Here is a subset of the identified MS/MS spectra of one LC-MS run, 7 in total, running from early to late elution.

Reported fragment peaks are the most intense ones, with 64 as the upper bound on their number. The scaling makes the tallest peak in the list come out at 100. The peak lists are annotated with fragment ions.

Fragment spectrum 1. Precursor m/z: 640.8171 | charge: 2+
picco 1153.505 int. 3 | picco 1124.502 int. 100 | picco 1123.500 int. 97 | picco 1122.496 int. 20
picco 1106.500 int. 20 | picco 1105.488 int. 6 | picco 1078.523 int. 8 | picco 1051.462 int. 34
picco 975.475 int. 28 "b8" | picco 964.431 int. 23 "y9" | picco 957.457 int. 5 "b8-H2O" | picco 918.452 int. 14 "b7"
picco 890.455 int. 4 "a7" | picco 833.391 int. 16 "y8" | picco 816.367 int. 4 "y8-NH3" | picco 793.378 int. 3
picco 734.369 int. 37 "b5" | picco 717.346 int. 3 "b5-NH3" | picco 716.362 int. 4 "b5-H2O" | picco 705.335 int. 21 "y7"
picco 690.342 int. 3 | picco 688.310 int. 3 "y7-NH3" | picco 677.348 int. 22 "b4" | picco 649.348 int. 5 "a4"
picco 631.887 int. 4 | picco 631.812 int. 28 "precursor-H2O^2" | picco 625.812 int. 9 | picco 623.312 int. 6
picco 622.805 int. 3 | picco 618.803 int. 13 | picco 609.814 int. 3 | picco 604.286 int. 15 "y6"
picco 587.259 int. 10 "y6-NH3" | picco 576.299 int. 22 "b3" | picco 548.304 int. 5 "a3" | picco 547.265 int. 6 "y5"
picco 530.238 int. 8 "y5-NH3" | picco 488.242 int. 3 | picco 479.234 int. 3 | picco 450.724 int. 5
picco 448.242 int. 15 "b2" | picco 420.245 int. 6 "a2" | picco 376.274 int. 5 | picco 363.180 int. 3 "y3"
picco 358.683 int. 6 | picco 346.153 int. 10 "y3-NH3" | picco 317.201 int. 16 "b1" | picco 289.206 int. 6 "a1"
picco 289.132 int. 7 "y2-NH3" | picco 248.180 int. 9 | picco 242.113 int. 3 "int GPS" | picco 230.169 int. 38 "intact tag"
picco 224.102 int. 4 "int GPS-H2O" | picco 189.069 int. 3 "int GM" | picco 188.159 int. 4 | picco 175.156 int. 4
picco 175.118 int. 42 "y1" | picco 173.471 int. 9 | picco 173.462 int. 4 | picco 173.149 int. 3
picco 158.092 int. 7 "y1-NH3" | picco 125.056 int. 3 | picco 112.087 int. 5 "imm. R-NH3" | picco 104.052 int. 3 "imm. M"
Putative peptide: (tmt)-SMQTGPSGMR (prob. 99%)
Modifications: a TMT 6/10/11-plex tag on the N-terminus; Theoretical neutral mass: 1279.6216 Da; Intensity explained: 54%

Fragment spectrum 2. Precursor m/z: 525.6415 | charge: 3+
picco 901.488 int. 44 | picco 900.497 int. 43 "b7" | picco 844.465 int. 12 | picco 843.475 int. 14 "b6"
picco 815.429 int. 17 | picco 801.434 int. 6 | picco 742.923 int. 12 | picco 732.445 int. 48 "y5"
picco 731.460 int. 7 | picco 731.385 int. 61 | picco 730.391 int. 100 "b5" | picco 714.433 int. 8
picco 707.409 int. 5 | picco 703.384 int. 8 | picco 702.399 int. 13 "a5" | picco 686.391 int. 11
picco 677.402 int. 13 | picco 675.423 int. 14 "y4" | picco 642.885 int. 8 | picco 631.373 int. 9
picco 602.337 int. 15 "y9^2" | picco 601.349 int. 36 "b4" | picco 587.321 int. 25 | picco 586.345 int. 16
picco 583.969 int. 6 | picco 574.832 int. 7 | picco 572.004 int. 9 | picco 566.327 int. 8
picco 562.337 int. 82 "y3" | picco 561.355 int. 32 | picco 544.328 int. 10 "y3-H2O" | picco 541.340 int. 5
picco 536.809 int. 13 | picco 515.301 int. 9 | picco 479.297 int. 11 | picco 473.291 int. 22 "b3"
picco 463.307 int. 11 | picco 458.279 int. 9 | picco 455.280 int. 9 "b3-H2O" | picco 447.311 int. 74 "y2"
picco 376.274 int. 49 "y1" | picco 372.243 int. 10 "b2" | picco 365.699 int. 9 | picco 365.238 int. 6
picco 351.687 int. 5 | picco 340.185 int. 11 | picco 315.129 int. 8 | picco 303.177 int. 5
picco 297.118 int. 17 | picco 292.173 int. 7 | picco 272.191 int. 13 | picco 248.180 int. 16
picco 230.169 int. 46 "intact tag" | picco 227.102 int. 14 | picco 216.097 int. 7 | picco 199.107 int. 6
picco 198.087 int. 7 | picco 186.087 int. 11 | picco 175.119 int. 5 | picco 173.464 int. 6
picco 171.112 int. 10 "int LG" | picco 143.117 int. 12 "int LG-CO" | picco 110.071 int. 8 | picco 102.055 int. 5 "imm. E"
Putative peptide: (tmt)-AATQELGLN(deam)AK(tmt) (prob. 95%)
Modifications: a TMT 6/10/11-plex tag on the N-terminus, deamidation on N9 and a TMT 6/10/11-plex tag on K11; Theoretical neutral mass: 1573.9081 Da; Intensity explained: 53%

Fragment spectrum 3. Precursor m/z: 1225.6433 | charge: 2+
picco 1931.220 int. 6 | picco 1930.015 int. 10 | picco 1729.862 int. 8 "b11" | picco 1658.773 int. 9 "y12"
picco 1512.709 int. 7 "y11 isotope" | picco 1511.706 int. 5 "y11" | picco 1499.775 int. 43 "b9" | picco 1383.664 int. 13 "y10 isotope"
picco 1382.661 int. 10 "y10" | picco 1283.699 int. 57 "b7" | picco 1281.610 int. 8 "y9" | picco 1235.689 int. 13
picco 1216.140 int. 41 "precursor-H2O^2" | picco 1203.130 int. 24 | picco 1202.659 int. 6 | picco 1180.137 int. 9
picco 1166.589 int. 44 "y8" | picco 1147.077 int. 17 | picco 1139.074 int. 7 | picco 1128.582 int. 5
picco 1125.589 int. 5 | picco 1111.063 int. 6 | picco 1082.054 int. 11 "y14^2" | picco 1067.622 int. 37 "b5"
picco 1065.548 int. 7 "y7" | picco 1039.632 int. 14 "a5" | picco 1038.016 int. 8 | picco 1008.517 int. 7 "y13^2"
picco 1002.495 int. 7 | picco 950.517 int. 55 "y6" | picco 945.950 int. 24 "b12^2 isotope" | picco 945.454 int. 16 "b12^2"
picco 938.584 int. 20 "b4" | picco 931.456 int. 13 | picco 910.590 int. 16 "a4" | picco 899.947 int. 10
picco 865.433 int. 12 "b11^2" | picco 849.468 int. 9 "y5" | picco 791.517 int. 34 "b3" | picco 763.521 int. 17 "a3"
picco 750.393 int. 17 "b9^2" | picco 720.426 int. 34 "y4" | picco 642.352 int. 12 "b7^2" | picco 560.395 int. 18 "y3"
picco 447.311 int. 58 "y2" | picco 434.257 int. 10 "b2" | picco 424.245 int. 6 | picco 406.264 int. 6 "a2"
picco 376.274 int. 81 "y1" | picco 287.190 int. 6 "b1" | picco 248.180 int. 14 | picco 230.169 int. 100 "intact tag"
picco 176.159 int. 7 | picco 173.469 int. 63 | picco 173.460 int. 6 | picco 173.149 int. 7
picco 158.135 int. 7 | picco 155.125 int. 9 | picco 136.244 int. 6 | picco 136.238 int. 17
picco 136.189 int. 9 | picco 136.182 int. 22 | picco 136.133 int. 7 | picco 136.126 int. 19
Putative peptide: (tmt)-GFK(tmt)FETDTDTEC(cam)IAK(tmt) selected as M+1 (prob. 99%)
Modifications: a TMT 6/10/11-plex tag on the N-terminus, a TMT 6/10/11-plex tag on K3, carbamidomethylation on C12 and a TMT 6/10/11-plex tag on K15; Theoretical neutral mass: 2448.2815 Da; Intensity explained: 71%

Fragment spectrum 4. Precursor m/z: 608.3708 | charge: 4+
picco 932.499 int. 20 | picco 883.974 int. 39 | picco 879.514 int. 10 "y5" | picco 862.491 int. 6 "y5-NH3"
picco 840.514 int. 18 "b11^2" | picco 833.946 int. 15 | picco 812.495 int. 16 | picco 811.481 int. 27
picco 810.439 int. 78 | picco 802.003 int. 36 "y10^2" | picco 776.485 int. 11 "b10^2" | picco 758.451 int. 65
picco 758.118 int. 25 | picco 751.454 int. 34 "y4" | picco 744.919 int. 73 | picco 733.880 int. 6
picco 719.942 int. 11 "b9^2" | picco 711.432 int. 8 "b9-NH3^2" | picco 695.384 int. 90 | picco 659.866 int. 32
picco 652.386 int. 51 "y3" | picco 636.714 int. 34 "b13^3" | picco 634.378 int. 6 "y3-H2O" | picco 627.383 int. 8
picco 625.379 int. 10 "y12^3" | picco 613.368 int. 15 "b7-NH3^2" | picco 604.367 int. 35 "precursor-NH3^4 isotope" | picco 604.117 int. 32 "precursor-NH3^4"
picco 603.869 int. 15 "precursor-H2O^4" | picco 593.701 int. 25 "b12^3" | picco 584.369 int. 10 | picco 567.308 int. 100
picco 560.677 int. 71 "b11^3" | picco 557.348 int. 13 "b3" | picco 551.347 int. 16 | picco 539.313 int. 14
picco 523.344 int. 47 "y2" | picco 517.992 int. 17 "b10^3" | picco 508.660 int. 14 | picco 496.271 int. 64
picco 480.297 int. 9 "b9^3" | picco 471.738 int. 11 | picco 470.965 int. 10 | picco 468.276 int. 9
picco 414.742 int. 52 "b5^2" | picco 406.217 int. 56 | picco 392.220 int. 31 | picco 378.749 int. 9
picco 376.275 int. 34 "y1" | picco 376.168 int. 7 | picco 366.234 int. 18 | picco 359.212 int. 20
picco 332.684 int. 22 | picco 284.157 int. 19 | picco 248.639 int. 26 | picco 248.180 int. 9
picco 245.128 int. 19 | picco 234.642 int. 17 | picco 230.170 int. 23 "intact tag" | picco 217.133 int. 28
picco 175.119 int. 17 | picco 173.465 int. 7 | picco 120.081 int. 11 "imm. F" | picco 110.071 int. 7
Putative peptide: (tmt)-VIDRN(deam)GK(tmt)PVIQVEFK(tmt) (prob. 99%)
Modifications: a TMT 6/10/11-plex tag on the N-terminus, deamidation on N5, a TMT 6/10/11-plex tag on K7 and a TMT 6/10/11-plex tag on K15; Theoretical neutral mass: 2429.4615 Da; Intensity explained: 38%

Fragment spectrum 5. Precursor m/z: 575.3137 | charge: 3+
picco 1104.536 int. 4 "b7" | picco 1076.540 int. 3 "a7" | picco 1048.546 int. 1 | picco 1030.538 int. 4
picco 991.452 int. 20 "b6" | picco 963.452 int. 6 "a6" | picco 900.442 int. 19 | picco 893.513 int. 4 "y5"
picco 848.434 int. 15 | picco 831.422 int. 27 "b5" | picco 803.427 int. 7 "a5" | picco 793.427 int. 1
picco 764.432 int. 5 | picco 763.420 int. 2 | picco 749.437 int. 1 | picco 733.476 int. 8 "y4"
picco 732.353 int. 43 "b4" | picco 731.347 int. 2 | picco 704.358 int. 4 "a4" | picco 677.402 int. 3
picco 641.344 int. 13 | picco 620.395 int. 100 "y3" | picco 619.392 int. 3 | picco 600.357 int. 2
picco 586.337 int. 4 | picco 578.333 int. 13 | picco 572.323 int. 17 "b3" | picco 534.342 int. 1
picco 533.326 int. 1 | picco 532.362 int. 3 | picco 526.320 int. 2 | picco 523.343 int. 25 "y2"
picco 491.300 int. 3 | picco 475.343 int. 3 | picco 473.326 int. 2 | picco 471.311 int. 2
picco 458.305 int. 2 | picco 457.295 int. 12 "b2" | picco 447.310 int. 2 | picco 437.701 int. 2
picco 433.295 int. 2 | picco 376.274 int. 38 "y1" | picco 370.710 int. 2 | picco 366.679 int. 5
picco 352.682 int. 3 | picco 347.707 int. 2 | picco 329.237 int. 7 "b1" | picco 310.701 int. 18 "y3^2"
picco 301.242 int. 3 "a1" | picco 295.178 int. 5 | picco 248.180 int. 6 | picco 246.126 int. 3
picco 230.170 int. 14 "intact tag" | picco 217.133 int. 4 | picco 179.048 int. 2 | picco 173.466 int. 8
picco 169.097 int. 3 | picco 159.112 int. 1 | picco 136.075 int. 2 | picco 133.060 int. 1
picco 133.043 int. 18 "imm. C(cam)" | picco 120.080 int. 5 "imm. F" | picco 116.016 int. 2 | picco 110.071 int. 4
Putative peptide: (tmt)-VQN(deam)C(cam)VC(cam)LPFK(tmt) (prob. 99%)
Modifications: a TMT 6/10/11-plex tag on the N-terminus, deamidation on N3, carbamidomethylation on C4, carbamidomethylation on C6 and a TMT 6/10/11-plex tag on K10; Theoretical neutral mass: 1722.9203 Da; Intensity explained: 70%

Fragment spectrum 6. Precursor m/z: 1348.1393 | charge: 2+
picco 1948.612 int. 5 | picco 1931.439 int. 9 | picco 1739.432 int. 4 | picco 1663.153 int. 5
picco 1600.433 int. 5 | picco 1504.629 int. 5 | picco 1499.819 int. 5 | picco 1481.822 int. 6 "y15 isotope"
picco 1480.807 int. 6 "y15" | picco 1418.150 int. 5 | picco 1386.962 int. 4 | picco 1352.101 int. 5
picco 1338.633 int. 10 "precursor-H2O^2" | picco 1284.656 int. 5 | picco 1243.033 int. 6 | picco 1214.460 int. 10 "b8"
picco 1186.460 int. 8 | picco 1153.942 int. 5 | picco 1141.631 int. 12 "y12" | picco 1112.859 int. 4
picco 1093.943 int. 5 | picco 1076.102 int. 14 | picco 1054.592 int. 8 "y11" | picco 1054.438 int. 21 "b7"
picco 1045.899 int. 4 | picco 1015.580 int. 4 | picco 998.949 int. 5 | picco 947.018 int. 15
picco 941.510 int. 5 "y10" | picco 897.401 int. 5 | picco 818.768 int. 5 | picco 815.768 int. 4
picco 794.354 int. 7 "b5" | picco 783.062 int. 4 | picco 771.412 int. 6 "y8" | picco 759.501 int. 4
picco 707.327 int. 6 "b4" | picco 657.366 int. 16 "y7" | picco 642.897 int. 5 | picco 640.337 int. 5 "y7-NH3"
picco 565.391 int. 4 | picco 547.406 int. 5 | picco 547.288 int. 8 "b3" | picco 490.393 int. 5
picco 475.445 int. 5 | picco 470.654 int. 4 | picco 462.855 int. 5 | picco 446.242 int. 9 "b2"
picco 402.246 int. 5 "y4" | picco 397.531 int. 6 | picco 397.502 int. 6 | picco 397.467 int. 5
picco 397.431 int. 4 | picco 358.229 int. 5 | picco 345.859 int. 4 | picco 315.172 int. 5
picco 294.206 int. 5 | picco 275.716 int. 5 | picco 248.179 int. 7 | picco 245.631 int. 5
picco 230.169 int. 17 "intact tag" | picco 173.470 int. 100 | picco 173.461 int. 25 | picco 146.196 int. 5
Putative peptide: (tmt)-SETC(cam)SMEC(cam)PELSLAVNPGTLGGR selected as M+1 (prob. 99%)
Modifications: a TMT 6/10/11-plex tag on the N-terminus, carbamidomethylation on C4 and carbamidomethylation on C8; Theoretical neutral mass: 2693.2662 Da; Intensity explained: 30%

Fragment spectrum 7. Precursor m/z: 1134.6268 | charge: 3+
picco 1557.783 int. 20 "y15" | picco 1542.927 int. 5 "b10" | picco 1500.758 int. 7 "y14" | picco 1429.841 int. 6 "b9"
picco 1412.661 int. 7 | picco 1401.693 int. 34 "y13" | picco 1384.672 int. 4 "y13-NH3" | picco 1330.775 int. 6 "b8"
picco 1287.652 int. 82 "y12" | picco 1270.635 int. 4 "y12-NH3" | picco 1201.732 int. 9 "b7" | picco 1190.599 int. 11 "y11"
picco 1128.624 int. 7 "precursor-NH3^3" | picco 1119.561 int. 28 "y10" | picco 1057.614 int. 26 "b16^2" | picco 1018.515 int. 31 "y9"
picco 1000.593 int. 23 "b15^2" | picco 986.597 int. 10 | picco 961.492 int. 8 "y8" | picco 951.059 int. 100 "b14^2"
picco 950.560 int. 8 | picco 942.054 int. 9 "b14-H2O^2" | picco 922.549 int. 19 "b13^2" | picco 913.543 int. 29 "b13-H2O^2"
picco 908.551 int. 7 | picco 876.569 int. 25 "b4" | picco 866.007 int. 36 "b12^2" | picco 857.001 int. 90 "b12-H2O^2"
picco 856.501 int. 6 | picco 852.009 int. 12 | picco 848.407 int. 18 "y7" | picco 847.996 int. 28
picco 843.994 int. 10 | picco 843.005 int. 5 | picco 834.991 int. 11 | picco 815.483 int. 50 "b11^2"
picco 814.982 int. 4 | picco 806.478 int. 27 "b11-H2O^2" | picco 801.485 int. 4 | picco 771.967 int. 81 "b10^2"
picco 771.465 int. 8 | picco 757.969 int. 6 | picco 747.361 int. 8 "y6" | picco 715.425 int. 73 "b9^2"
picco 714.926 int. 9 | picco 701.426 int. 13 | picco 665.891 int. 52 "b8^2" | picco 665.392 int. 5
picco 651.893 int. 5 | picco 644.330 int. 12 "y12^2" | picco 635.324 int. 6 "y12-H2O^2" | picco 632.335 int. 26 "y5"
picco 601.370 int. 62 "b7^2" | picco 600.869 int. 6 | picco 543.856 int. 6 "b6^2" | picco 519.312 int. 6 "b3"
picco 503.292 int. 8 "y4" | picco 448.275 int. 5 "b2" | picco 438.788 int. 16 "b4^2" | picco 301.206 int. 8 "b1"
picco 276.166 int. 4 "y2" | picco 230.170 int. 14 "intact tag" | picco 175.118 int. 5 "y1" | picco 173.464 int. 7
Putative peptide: (tmt)-AFAK(tmt)PIDEVLSTLGVNPATGLTDEQVTR selected as M+1 (prob. 99%)
Modifications: a TMT 6/10/11-plex tag on the N-terminus and a TMT 6/10/11-plex tag on K4; Theoretical neutral mass: 3399.8655 Da; Intensity explained: 87%

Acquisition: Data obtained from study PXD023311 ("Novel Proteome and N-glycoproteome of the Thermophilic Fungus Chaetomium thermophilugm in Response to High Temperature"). The sample was taken from Thermochaetoides thermophila. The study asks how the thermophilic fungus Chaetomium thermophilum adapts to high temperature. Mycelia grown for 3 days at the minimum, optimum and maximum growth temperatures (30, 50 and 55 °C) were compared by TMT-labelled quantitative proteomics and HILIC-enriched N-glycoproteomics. Enzymatic digestion was performed using trypsin. Acquired on Q Exactive Plus with HCD.